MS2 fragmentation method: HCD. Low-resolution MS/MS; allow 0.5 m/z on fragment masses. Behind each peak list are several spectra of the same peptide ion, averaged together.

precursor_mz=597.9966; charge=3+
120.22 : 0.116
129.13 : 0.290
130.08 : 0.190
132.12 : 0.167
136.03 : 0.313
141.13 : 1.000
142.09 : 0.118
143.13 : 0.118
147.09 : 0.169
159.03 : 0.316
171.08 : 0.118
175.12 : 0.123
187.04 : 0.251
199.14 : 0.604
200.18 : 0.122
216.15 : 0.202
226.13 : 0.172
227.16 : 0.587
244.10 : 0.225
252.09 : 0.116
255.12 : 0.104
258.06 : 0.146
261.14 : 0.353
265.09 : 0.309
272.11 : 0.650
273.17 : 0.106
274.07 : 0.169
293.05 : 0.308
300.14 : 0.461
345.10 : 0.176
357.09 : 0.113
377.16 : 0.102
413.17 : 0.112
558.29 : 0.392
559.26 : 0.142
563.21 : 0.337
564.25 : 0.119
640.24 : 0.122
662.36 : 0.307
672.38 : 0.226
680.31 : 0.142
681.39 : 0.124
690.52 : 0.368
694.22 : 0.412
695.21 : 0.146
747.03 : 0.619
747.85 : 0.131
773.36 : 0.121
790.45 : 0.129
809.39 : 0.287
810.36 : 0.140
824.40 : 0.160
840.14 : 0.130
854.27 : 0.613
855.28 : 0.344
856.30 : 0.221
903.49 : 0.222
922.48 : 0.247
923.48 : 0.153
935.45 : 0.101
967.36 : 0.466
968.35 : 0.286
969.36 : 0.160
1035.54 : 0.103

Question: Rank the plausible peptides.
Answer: IWLTNEIIHNPTVNK
Probability correct: 99%
Close rivals: none

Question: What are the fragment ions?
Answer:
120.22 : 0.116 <n/a>
129.13 : 0.290 <y1-H2O+>
130.08 : 0.190 <n/a>
132.12 : 0.167 <n/a>
136.03 : 0.313 <n/a>
141.13 : 1.000 <n/a>
142.09 : 0.118 <n/a>
143.13 : 0.118 <n/a>
147.09 : 0.169 <y1+>
159.03 : 0.316 <W immonium>
171.08 : 0.118 <n/a>
175.12 : 0.123 <n/a>
187.04 : 0.251 <n/a>
199.14 : 0.604 <n/a>
200.18 : 0.122 <n/a>
216.15 : 0.202 <n/a>
226.13 : 0.172 <n/a>
227.16 : 0.587 <n/a>
244.10 : 0.225 <y2-NH3+>
252.09 : 0.116 <n/a>
255.12 : 0.104 <n/a>
258.06 : 0.146 <n/a>
261.14 : 0.353 <y2+>
265.09 : 0.309 <n/a>
272.11 : 0.650 <a2+>
273.17 : 0.106 <n/a>
274.07 : 0.169 <n/a>
293.05 : 0.308 <n/a>
300.14 : 0.461 <b2+>
345.10 : 0.176 <n/a>
357.09 : 0.113 <n/a>
377.16 : 0.102 <n/a>
413.17 : 0.112 <b3+>
558.29 : 0.392 <y5+>
559.26 : 0.142 <y5+ 13C>
563.21 : 0.337 <n/a>
564.25 : 0.119 <n/a>
640.24 : 0.122 <n/a>
662.36 : 0.307 <n/a>
672.38 : 0.226 <y6+>
680.31 : 0.142 <n/a>
681.39 : 0.124 <n/a>
690.52 : 0.368 <y12++>
694.22 : 0.412 <n/a>
695.21 : 0.146 <n/a>
747.03 : 0.619 <y13++>
747.85 : 0.131 <n/a>
773.36 : 0.121 <n/a>
790.45 : 0.129 <n/a>
809.39 : 0.287 <y7+>
810.36 : 0.140 <y7+ 13C>
824.40 : 0.160 <n/a>
840.14 : 0.130 <y14++>
854.27 : 0.613 <n/a>
855.28 : 0.344 <n/a>
856.30 : 0.221 <n/a>
903.49 : 0.222 <n/a>
922.48 : 0.247 <y8+>
923.48 : 0.153 <y8+ 13C>
935.45 : 0.101 <n/a>
967.36 : 0.466 <n/a>
968.35 : 0.286 <n/a>
969.36 : 0.160 <n/a>
1035.54 : 0.103 <y9+>

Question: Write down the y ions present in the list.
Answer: y1, y2, y5, y6, y7, y8, y9, y12, y13 and y14.

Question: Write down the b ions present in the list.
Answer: b2 and b3.

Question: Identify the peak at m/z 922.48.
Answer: At m/z 922.48: y8+, corresponding to the last 8 residues (IHNPTVNK), charge 1+.